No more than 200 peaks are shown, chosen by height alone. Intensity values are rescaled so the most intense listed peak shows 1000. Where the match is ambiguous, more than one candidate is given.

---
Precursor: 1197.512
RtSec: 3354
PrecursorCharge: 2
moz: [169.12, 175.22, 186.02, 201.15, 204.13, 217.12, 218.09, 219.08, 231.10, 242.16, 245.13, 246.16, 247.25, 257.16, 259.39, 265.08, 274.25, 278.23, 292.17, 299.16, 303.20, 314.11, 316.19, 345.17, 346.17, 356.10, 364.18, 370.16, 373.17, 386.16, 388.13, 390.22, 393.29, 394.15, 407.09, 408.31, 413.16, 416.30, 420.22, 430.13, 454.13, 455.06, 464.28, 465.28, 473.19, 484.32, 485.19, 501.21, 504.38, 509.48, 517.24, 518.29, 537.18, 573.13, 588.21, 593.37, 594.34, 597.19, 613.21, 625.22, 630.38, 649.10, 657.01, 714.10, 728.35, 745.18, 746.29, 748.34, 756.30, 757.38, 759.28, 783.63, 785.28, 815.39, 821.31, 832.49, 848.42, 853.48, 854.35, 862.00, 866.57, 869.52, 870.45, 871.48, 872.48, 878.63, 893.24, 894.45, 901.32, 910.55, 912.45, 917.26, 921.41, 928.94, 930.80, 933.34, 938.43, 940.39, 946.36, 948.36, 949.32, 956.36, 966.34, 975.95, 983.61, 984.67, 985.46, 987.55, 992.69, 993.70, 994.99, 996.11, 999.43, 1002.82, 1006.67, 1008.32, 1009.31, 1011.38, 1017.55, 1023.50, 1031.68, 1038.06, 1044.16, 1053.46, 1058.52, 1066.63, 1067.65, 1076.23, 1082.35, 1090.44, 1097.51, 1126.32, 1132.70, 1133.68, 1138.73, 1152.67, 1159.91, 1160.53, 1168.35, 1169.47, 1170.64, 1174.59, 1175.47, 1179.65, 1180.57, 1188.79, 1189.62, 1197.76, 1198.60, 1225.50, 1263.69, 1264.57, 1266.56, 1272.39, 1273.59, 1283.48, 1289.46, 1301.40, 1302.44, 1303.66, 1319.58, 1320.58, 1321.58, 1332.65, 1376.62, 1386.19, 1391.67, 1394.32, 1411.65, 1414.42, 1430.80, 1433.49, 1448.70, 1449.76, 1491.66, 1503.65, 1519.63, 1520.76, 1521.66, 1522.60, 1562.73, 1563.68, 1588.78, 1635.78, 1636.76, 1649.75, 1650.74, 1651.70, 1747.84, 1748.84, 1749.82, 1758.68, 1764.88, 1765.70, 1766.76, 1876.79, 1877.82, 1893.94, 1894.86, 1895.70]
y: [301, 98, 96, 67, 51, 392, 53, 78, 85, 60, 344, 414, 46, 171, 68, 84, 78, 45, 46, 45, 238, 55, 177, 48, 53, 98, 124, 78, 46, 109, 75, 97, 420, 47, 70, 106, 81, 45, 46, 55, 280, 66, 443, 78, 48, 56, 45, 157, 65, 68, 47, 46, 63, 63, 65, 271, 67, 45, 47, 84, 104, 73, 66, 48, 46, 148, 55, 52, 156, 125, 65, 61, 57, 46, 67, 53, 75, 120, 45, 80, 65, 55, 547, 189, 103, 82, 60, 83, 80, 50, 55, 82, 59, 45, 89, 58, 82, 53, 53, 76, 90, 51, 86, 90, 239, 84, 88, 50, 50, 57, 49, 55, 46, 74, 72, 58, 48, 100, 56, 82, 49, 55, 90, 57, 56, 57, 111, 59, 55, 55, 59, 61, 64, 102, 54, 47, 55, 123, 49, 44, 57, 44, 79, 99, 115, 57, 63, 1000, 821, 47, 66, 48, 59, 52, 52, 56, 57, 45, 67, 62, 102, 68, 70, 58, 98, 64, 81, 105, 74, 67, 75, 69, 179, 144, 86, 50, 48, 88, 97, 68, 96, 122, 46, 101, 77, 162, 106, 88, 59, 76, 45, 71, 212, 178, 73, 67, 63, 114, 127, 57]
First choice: LMAGQEDSNGC[+305.0682]INYEAFVK
Assignment confidence: 0.90
Formula: C99H152N26O37S3; Calculated monoisotopic mass: 2392.9974 Da; Bonds covered: 15 of 18; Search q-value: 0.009; Neutral mass: 2393.009 Da
Ion assignments: 217.12 [a2] | 245.13 [b2] | 246.16 [y2] | 316.19 [b3] | 345.17 [a4] | 373.17 [b4] | 393.29 [y3] | 394.15 [y3 isotope] | 464.28 [y4] | 465.28 [y4 isotope] | 484.32 [b5-NH3] | 501.21 [b5] | 593.37 [y5] | 594.34 [y5 isotope] | 613.21 [b6-NH3] | 630.38 [b6] | 728.35 [b7-NH3] | 815.39 [b8-NH3] | 832.49 [b8] | 853.48 [y7-NH3] | 854.35 [y7-NH3 isotope] | 870.45 [y7] | 871.48 [y7 isotope] | 946.36 [b9] | 983.61 [y8] | 984.67 [y8 isotope] | 985.46 [b10-H2O] | 1188.79 [precursor-H2O^2+] | 1391.67 [y9] | 1448.70 [y10] | 1449.76 [y10 isotope] | 1562.73 [y11] | 1649.75 [y12] | 1650.74 [y12 isotope] | 1764.88 [y13] | 1765.70 [y13 isotope] | 1876.79 [y14-NH3] | 1877.82 [y14-NH3 isotope]

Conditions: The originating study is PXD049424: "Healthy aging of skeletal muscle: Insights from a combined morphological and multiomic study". The sample under study is from Homo sapiens. Experimental condition: material: skeletal muscle biopsy; clinical group: healthy (no neuromuscular disorder); extract: whole tissue protein lysate, tryptic digest. Protease used: trypsin. Instrument and fragmentation method: Orbitrap Fusion Lumos, HCD. Fragment tolerance: 0.5 m/z.